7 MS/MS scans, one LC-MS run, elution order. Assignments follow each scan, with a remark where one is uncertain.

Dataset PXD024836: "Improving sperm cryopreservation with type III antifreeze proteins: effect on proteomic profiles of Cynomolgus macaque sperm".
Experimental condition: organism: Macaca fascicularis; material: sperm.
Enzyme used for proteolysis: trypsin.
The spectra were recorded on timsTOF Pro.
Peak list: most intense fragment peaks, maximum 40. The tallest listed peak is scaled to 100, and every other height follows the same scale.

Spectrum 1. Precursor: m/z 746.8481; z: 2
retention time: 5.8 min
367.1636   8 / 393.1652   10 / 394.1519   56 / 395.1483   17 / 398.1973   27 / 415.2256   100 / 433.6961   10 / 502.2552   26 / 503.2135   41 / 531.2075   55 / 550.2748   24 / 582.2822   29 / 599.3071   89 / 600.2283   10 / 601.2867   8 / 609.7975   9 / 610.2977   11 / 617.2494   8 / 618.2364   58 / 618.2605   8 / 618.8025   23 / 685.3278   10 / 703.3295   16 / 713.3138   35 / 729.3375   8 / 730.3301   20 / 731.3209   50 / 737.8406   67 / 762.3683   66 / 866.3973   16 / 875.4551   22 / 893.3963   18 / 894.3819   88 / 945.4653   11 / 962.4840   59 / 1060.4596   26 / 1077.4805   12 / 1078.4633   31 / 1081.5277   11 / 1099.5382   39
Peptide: C[Pyro-carbamidomethyl]LHHSIYPSPGNK (favoured)
Assignments: 394.1519 b3+, 398.1973 y4-NH3+, 415.2256 y4+, 502.2552 y5+, 503.2135 a4+, 531.2075 b4+, 550.2748 y10++, 582.2822 y6-NH3+, 599.3071 y6+, 600.2283 b5-H2O+, 609.7975 y11-H2O++, 610.2977 y11-H2O++ isotope, 618.2364 b5+, 618.8025 y11++, 703.3295 a6+, 713.3138 b6-H2O+, 731.3209 b6+, 737.8406 prec-H2O++, 762.3683 y7+, 875.4551 y8+, 894.3819 b7+, 945.4653 y9-NH3+, 962.4840 y9+, 1060.4596 b9-H2O+, 1078.4633 b9+, 1081.5277 y10-H2O+, 1099.5382 y10+

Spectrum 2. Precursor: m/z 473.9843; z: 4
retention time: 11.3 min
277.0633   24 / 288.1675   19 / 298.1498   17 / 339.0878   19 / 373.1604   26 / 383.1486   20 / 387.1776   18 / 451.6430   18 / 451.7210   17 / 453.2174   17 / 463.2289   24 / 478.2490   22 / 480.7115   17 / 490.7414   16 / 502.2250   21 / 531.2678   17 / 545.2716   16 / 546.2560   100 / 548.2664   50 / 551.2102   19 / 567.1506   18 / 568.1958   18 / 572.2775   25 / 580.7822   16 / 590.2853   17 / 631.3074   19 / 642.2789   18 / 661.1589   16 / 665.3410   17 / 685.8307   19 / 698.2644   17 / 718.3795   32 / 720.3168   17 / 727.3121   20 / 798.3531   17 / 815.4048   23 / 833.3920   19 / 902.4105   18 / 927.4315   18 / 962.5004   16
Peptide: unidentified

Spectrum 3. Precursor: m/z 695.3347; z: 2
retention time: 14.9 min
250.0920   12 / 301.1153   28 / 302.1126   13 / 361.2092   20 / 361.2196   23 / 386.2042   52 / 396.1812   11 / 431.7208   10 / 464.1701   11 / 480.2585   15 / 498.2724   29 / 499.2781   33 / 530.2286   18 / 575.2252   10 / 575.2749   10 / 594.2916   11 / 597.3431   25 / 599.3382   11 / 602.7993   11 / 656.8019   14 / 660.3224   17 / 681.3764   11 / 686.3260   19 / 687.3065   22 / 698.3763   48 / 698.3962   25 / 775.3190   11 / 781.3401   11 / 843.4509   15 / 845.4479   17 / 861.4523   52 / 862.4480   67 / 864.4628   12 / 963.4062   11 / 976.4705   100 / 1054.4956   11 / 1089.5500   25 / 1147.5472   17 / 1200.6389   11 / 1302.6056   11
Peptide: ANN[Deamidated]IDYTVHSVR (probable) or AN[Deamidated]NIDYTVHSVR (outside chance)
The site of the modification is ambiguous.
Assignments under the best match: 301.1153 b3+, 361.2196 y3+, 396.1812 b4-H2O+, 480.2585 y4-H2O+, 498.2724 y4+, 594.2916 y10-NH3++, 597.3431 y5+, 602.7993 y10++, 681.3764 y6-NH3+, 686.3260 prec-H2O++, 698.3962 y6+, 775.3190 b7-H2O+, 843.4509 y7-H2O+, 861.4523 y7+, 976.4705 y8+, 1089.5500 y9+

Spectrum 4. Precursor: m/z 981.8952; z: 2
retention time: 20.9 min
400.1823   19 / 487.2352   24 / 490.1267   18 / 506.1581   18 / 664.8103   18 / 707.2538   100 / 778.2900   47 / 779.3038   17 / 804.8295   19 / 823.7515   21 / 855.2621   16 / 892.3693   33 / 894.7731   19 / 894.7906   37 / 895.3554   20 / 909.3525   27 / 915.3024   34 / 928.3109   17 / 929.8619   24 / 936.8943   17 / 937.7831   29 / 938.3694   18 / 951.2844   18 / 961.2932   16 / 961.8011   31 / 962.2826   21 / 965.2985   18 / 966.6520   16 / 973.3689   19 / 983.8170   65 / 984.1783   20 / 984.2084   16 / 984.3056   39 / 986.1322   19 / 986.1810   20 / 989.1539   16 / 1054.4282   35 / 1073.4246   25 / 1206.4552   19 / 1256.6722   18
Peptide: PSGDAHQSEYIAPC[Carbamidomethyl]DC[Carbamidomethyl]R (outside chance)
Assignments: 707.2538 y5+, 778.2900 y6+, 909.3525 b9+, 1054.4282 y8+

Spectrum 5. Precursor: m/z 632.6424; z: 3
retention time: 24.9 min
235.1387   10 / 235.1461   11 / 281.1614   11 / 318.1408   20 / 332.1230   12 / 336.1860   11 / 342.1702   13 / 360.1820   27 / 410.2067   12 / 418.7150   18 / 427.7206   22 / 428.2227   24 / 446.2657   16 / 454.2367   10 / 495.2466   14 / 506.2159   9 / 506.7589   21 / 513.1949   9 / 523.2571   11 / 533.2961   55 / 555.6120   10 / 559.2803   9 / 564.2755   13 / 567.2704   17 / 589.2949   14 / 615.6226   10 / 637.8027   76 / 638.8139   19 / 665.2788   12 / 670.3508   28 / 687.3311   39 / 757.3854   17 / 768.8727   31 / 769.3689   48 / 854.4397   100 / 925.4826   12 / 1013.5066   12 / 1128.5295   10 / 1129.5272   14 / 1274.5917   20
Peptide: STK[Carbamyl]YVFDSAPSHSISAR (favoured) or [Carbamyl]-STKYVFDSAPSHSISAR (outside chance)
The site of the modification is ambiguous.
Assignments under the best match: 342.1702 b3-H2O+, 360.1820 b3+, 418.7150 y8-H2O++, 427.7206 y8++, 428.2227 y8++ isotope, 446.2657 y4+, 454.2367 y9-H2O++, 506.2159 b4-NH3+, 506.7589 y10++, 533.2961 y5+, 564.2755 y11++, 637.8027 y12++, 670.3508 y6+, 687.3311 y13++, 757.3854 y7+, 768.8727 y14++, 769.3689 b6+, 854.4397 y8+, 925.4826 y9+, 1274.5917 y12+

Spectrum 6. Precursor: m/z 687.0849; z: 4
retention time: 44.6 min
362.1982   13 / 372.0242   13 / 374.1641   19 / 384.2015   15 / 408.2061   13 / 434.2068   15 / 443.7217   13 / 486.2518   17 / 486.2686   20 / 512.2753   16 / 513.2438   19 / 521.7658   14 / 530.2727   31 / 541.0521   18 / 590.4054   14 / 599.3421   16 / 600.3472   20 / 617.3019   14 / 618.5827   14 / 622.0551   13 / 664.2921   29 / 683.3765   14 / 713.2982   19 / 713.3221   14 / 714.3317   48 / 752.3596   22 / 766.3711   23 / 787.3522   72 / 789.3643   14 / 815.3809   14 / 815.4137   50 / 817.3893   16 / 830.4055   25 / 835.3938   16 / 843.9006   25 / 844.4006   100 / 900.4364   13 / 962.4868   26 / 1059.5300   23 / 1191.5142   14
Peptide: FVHEAEK[Carbamyl]FRPC[Carbamidomethyl]EIPFESLTTHK (outside chance)
Assignments: 384.2015 b3+, 408.2061 y7++, 434.2068 b7-NH3++, 486.2686 y4+, 513.2438 b4+, 521.7658 y9-NH3++, 530.2727 y9++, 599.3421 y5+, 713.3221 b6+, 714.3317 b11-NH3++, 787.3522 b12++, 815.4137 y7+, 835.3938 b13-NH3++, 843.9006 b13++, 962.4868 y8+, 1059.5300 y9+

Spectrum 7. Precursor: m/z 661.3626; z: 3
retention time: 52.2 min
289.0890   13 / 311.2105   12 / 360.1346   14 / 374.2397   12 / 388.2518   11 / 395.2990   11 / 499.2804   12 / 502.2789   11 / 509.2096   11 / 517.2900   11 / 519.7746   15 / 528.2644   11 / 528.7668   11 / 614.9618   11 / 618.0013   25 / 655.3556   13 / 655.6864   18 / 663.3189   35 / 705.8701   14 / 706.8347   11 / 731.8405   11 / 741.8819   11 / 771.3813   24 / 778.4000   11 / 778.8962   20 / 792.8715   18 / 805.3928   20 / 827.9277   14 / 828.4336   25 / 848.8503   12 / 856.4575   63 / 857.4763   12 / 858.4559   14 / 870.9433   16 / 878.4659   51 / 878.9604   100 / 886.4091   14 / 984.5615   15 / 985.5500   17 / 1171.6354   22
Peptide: LITIN[Deamidated]QQWKPIEELQK (outside chance) or LITINQ[Deamidated]QWKPIEELQK (outside chance) or LITINQQ[Deamidated]WKPIEELQK (outside chance)
The site of the modification is ambiguous.
Assignments under the best match: 388.2518 y3+, 499.2804 y4-H2O+, 517.2900 y4+, 655.3556 prec-H2O+++, 655.6864 prec-NH3+++, 771.3813 y12++, 827.9277 y13++, 828.4336 y13++ isotope, 856.4575 y7+, 878.4659 y14++, 878.9604 y14++ isotope, 984.5615 y8+